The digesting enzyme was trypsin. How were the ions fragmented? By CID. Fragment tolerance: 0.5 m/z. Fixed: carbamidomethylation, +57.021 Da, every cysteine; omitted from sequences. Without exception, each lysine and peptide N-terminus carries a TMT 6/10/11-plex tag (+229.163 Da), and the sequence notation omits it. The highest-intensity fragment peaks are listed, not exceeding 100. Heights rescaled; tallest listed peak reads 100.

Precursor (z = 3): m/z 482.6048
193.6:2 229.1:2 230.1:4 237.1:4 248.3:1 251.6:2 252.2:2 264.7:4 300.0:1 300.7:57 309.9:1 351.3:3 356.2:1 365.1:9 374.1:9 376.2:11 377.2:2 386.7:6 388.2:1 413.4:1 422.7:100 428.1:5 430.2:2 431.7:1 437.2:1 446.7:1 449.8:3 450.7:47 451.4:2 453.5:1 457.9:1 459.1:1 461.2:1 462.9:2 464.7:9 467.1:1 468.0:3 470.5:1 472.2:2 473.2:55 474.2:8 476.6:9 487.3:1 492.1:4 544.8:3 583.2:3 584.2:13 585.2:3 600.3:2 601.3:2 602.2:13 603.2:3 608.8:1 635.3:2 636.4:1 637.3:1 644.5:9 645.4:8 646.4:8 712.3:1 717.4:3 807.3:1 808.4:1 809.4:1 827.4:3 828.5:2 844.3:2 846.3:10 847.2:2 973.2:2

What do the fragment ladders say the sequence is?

The precursor's neutral mass is 1444.793 Da, given m/z 482.6048 and charge 3+.

The y series is read from the C-terminus and starts from water plus a proton (19.018):
y1 376.2: +357.2 = K(+229.16)
y2 473.2: +97.0 = P
y3 602.2: +129.0 = E
y4 717.4: +115.2 = D
y5 846.3: +128.9 = E
Spacing between the final y ion and MH+: 599.5 = an unassigned stretch

Reading, N- to C-terminus: [599.5]EDEPK (unresolved stretches are given as masses).

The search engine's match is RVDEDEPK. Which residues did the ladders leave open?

- [TMT6plex]-RVD: calculated 599.359, observed 599.5
Total: 1444.793 Da calculated, 1444.793 Da from the precursor.

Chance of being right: 99%
Fragment annotation:
376.2  y(1)
473.2  y(2)
237.1  y(2)^2
602.2  y(3)
717.4  y(4)
846.3  y(5)
193.6  b(1)^2
300.7  b(3)^2
365.1  b(4)^2
844.3  b(5)
422.7  b(5)^2
584.2  y(3)-18
583.2  b(3)-17
827.4  b(5)-17
476.6  precursor-18^3
377.2  y(1) iso1
474.2  y(2) iso1
585.2  y(3)-18 iso1
603.2  y(3) iso1
847.2  y(5) iso1